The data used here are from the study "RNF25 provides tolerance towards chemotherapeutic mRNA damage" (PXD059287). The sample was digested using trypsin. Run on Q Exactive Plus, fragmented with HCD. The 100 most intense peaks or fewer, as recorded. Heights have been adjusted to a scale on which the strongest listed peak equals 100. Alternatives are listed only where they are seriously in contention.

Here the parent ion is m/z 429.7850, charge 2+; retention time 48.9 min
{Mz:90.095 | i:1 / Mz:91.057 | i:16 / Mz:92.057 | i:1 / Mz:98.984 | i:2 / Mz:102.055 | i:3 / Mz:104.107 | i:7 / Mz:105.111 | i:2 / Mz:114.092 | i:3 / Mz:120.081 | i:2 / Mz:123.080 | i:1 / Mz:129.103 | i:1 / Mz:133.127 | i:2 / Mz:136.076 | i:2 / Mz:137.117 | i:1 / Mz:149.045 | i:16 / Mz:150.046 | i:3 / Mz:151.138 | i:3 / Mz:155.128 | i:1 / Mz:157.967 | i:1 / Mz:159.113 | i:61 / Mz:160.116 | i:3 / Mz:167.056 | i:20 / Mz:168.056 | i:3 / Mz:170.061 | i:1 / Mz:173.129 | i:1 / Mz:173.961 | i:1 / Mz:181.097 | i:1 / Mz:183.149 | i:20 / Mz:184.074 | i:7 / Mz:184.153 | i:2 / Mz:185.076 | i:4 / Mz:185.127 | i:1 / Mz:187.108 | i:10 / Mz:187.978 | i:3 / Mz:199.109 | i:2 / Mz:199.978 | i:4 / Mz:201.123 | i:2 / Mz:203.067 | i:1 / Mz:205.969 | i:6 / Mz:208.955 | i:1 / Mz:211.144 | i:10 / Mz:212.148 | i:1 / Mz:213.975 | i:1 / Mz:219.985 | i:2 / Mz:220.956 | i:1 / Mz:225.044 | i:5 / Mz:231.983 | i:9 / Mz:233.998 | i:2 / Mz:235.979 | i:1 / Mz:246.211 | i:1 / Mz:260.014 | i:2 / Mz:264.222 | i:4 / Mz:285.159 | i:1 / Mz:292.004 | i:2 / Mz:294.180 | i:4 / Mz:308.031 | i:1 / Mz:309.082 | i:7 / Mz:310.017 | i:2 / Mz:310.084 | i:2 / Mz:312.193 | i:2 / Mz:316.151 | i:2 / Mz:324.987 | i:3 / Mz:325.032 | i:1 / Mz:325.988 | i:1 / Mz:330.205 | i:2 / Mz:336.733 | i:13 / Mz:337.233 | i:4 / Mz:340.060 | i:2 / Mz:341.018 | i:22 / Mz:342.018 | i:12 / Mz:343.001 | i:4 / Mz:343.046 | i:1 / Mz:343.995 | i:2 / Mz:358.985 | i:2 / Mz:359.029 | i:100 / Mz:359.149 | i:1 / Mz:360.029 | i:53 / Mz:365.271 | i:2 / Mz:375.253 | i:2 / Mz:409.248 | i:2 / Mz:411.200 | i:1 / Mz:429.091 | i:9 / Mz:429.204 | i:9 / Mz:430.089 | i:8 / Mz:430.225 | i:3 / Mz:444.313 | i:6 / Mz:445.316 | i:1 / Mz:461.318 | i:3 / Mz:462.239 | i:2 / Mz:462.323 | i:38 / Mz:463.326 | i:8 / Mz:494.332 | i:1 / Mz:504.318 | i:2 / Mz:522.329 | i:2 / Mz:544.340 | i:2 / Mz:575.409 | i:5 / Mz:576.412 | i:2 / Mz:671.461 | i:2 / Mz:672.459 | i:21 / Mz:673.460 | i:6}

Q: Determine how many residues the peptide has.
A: Number of residues: 8.

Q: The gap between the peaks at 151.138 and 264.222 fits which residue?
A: Observed 113.084, residue mass 113.084, matched to leucine or isoleucine (L/I).

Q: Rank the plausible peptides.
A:
1. SVPLPTLK(+4) (firm)

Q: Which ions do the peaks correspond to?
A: 133.127 y1-18 | 151.138 y1 | 159.113 a2 | 160.116 a2 13C | 187.108 b2 | 246.211 y2-18 | 264.222 y2 | 294.180 int LPT-18 | 312.193 int LPT | 336.733 y6^2 | 337.233 y6^2 13C | 365.271 y3 | 444.313 y4-18 | 445.316 y4-18 13C | 462.323 y4 | 463.326 y4 13C | 522.329 int PLPTL | 575.409 y5 | 576.412 y5 13C | 672.459 y6 | 673.460 y6 13C

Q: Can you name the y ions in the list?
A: y1, y2, y3, y4, y5 and y6.

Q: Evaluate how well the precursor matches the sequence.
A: theoretical_mz=429.7835; error=+3.5 ppm.

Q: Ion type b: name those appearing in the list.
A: b2.

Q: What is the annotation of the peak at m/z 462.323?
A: For m/z 462.323, the assignment is y4: the last 4 residues (PTLK), charge 1+.